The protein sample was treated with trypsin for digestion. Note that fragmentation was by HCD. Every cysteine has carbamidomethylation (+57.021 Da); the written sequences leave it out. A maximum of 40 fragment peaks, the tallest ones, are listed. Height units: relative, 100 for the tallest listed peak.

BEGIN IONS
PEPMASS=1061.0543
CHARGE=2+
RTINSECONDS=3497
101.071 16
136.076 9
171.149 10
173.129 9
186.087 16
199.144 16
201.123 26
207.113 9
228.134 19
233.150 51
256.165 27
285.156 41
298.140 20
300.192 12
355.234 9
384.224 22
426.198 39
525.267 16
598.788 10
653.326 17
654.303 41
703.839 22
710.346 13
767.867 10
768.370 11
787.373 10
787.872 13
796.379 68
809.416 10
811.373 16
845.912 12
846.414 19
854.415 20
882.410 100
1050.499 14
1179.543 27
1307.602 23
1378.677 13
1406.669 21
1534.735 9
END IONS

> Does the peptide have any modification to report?
No, none.

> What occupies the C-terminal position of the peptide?
Leucine or isoleucine [L/I].

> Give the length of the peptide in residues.
It contains 20 residues.

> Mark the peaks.
m/z 233.150: y(2) +TL
m/z 811.373: b(7)
m/z 882.410: b(8) +A
m/z 1050.499: b(10) +PA
m/z 1179.543: b(11) +E
m/z 1307.602: b(12) +Q
m/z 654.303: b(12)^2+
m/z 1406.669: b(13) +V
m/z 703.839: b(13)^2+
m/z 1534.735: b(14) +Q
m/z 767.867: b(14)^2+
m/z 796.379: b(15)^2+ +G
m/z 845.912: b(16)^2+ +V
m/z 787.373: b(15)-18^2+
m/z 787.872: b(15)-17^2+
m/z 207.113: a(2)
m/z 854.415: a(8)
m/z 1378.677: a(13)
m/z 171.149: internal VV-28
m/z 173.129: internal VT-28
m/z 186.087: internal QG
m/z 199.144: internal VV
m/z 201.123: internal VT
m/z 228.134: internal QV
m/z 256.165: internal GVV
m/z 285.156: internal VQG
m/z 298.140: internal PAE
m/z 300.192: internal VVT
m/z 355.234: internal GVVV
m/z 384.224: internal VQGV
m/z 426.198: internal PAEQ
m/z 525.267: internal PAEQV
m/z 653.326: internal PAEQVQ
m/z 101.071: immonium Q
m/z 136.076: immonium Y
m/z 768.370: b(14)^2+ iso1
m/z 846.414: b(16)^2+ iso1

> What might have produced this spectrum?
#1 AYGTDRFAPAEQVQGVVVTL 99%